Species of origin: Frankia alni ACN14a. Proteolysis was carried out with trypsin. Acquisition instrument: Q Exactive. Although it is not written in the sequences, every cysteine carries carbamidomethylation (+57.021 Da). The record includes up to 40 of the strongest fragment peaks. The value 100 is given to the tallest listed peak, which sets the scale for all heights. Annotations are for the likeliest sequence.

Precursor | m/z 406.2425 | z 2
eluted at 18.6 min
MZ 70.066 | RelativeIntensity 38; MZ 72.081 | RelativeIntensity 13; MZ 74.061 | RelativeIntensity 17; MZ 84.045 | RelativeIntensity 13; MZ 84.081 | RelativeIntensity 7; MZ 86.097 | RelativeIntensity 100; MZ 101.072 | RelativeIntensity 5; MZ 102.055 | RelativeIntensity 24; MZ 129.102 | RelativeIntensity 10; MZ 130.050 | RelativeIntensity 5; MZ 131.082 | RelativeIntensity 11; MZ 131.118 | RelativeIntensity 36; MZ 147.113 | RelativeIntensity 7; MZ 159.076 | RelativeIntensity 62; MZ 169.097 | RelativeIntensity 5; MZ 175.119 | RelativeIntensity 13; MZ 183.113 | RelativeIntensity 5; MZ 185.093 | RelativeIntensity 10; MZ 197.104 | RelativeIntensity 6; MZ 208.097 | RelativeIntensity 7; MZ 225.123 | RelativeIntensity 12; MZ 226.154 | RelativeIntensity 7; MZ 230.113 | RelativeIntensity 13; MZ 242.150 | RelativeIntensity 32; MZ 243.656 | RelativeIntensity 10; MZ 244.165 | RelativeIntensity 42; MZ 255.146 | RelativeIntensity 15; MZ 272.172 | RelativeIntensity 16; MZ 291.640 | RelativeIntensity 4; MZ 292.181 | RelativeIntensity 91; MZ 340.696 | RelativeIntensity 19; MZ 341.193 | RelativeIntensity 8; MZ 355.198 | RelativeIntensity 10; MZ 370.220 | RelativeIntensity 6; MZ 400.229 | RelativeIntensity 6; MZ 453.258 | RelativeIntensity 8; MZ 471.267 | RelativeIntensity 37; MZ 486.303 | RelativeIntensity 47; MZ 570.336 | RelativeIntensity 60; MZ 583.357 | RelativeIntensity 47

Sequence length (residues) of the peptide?
Length: 7 residues.

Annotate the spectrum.
86.097 [immonium L/I]; 570.336 [y5]; 70.066 [immonium P]; 471.267 [y4]; 242.150 [b2]; 272.172 [y2]; 255.146 [y2-17]; 84.045 [immonium Q-17]; 72.081 [immonium V]; 175.119 [y1]; 225.123 [b2-17]; 453.258 [y4-18]; 400.229 [y3]; 101.072 [immonium Q]

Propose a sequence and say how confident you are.
LQVAQPR
Match probability: 99%
Alternative assignments: none

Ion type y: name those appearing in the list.
y1, y2, y3, y4 and y5.

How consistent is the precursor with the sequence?
By calculation the m/z is 406.2429, which means an error of -0.9 ppm.

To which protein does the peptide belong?
MOSC domain-containing protein (FRAAL3663, Q0RJK6), residues 89 to 95.